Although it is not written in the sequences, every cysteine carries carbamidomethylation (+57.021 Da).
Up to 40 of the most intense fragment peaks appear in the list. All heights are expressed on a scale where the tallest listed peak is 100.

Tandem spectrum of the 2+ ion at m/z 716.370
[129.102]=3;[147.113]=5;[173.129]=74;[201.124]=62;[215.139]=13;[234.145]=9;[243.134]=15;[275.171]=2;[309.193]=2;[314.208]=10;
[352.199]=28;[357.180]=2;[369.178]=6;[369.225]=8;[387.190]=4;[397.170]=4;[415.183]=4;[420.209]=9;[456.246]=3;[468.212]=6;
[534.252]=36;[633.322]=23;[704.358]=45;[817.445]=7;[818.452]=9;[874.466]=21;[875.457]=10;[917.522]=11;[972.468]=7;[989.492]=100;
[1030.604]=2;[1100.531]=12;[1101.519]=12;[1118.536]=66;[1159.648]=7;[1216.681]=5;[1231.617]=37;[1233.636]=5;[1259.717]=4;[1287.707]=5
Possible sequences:
- TVIEN(+0.98)GIAVNGESK (98%)
Mods: deamidation on N5 | Elemental formula: C60H102N16O24 | Theoretical neutral mass: 1430.7253 Da | Matched intensity: 81% | Bonds covered: 11 of 13 | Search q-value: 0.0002 | Protein's organism: Trichoplusia ni | Precursor neutral mass: 1430.725 Da
Marked peaks: {"989.492": "y_10", "173.129": "a_2", "1118.536": "y_11", "201.124": "b_2", "704.358": "y_7", "1231.617": "y_12", "534.252": "y_5", "633.322": "y_6", "874.466": "y_9", "243.134": "internal IE", "215.139": "internal IE-28", "1100.531": "y_11-18", "314.208": "b_3", "420.209": "y_4", "234.145": "y_2", "972.468": "y_10-17", "817.445": "y_8", "147.113": "y_1", "415.183": "internal IEN(+0.98)G", "129.102": "y_1-18", "357.180": "internal N(+0.98)GIA"}

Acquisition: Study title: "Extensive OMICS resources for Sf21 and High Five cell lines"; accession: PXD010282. Species in the dataset: Spodoptera frugiperda and Trichoplusia ni. Sample details: strain: High Five; material: cells; extract: tryptic peptides, high pH reversed-phase prefractionated; method: MaxQuant Andromeda peak list, HCD FTMS. enzyme=trypsin. Note that fragments of known charge are reported as if singly charged.